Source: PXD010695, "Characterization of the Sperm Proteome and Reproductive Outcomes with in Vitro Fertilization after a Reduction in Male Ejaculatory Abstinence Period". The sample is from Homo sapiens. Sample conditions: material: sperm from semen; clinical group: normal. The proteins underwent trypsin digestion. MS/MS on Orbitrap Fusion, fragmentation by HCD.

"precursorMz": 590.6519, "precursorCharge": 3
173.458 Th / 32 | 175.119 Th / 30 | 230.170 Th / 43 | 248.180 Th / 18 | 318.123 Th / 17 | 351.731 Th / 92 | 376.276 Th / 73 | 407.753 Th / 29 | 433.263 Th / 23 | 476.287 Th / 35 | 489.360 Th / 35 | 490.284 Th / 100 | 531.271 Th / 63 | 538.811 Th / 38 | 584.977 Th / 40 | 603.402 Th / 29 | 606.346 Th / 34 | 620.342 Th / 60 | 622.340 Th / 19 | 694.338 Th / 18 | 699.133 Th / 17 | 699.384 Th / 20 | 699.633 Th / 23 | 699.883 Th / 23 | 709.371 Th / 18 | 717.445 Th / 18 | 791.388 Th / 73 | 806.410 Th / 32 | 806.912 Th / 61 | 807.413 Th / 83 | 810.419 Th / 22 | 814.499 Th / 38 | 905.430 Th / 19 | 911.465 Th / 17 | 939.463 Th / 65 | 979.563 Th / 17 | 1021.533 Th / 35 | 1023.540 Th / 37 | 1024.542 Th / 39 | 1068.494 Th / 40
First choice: [TMT6plex]-K[TMT6plex]DYNPYPVC[Carbamidomethyl]R
Probability correct: 99%
Modified residues: a TMT 6/10/11-plex tag on the N-terminus, a TMT 6/10/11-plex tag on K1 and carbamidomethylation on C9
Precursor error: +0.1 ppm
Matched intensity: 44%
Bonds covered: 6 of 9
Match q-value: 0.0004
Order taken from the database: K1-D2, P7-C9
Labelled peaks:
175.119	y1
230.170	intact tag
318.123	y2-NH3
351.731	b2²⁺
433.263	b3²⁺
490.284	b4²⁺
531.271	y4
538.811	b5²⁺
584.977	precursor-NH3³⁺
620.342	b6²⁺
694.338	y5
791.388	y6
905.430	y7
979.563	b4
1068.494	y8